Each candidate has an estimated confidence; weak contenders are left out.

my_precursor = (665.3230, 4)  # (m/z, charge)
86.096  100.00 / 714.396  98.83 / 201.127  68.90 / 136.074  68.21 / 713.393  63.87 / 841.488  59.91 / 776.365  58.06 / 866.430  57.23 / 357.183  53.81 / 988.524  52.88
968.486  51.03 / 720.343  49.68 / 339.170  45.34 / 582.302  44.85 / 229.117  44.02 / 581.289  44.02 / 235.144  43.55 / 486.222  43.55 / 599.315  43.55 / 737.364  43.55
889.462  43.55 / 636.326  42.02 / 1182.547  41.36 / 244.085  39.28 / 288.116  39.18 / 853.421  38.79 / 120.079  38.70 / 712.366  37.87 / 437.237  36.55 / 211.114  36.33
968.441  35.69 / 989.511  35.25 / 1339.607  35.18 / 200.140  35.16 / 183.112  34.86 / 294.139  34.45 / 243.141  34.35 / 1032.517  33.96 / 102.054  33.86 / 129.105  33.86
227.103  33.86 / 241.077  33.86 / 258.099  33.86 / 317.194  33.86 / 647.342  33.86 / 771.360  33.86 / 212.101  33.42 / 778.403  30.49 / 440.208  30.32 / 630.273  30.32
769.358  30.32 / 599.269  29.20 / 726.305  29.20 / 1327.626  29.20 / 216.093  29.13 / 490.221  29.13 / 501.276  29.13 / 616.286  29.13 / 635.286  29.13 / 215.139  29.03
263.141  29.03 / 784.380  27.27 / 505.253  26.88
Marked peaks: 86.096 = imm(L/I), 102.054 = a1, 215.139 = a2, 486.222 = b4, 501.276 = y4-NH3, 581.289 = b5-H2O, 599.315 = b5, 647.342 = y5, 737.364 = y12 2+, 776.365 = y6, 866.430 = y14 2+, 889.462 = y7, 988.524 = y8
Peptide matches:
1. ELENLLSQEEEENIVLEEENKK (probable, 90%)
Formula: C112H184N28O46 | Intensity explained: 24% | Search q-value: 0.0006 | Protein's organism: Homo sapiens | Measured neutral mass: 2657.263 Da | Order not shown by the fragments: E1-N4, L6-Q8, E11-I14, E18-K22

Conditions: The sample was obtained from Homo sapiens. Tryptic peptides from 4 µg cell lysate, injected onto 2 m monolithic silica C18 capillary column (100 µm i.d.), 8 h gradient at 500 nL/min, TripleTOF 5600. Sample conditions: material: induced pluripotent stem cells; strain: 32R1-P32. The proteins were cleaved with trypsin. Data acquired on TripleTOF 5600.